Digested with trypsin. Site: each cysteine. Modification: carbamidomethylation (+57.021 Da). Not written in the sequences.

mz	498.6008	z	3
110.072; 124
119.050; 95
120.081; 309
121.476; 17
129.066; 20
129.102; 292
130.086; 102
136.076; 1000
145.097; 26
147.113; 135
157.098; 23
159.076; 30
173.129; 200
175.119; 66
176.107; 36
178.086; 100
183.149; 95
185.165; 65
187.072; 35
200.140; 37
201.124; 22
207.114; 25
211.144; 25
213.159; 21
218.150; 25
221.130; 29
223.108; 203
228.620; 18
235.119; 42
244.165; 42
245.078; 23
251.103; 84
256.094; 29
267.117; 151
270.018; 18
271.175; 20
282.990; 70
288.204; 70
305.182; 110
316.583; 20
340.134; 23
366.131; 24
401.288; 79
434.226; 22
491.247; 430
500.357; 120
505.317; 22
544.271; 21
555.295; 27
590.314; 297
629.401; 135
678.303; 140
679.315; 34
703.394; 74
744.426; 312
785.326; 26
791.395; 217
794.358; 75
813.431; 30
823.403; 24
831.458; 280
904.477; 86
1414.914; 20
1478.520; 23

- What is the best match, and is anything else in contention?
  FTDKGEILVGESAK
ID confidence: 99%

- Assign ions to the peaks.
  120.081 -> imm. F, 129.102 -> y1-H2O, 130.086 -> y1-NH3, 147.113 -> y1, 200.140 -> y2-H2O, 201.124 -> y2-NH3, 218.150 -> y2, 221.130 -> a2, 305.182 -> y3, 434.226 -> y4, 491.247 -> y5, 590.314 -> y6, 678.303 -> b6, 703.394 -> y7, 791.395 -> b7, 904.477 -> b8

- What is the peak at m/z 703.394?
  At m/z 703.394: y7, corresponding to the last 7 residues (LVGESAK), charge 1+.

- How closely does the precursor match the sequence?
  Error +2.2 ppm vs. calculated m/z 498.5997.

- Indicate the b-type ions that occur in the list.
  b6, b7 and b8.

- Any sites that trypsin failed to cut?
  Yes, 1; the enzyme did not cut after K4.